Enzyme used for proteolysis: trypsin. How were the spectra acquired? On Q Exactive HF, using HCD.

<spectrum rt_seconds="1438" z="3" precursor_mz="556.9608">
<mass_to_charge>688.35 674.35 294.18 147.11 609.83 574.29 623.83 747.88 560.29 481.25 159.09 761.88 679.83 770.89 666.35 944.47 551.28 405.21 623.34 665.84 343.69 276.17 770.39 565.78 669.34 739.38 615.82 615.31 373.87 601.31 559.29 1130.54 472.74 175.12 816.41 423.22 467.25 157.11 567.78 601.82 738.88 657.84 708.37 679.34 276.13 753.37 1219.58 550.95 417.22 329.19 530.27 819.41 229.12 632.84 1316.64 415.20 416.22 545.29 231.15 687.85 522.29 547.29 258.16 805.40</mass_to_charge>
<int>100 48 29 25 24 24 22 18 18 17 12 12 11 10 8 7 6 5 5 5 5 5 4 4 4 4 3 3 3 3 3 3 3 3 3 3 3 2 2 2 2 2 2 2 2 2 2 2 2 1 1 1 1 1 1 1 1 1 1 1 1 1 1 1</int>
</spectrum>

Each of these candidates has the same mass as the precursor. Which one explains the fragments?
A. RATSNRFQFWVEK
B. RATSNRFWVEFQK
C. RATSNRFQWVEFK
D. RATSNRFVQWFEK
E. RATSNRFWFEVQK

RATSNRFQWVEFK, labeled C. Counting the matched b and y ions gives 9 for A, 8 for B, 15 for C, 9 for D and 7 for E.

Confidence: very strong
Fragment annotation:
147.11  y1
159.09  Imm-W
229.12  internal VE
276.13  internal FQ
276.17  y2-H2O
294.18  y2
329.19  b3
343.69  b6++
405.21  y3-H2O
415.20  internal WVE
416.22  b4
417.22  b7++
423.22  y3
472.74  b8-NH3++
481.25  b8++
522.29  y4
530.27  b5
550.95  precursor-H2O+++
551.28  precursor-NH3+++
565.78  b9-NH3++
574.29  b9++
615.31  b10-NH3++
623.83  b10++
669.34  b6-NH3
679.34  b11-H2O++
679.83  b11-NH3++
688.35  b11++
708.37  y5
747.88  y12-H2O++
753.37  b12-NH3++
761.88  b12++
816.41  b7-NH3
819.41  y6-NH3
944.47  b8-NH3
1130.54  b9-NH3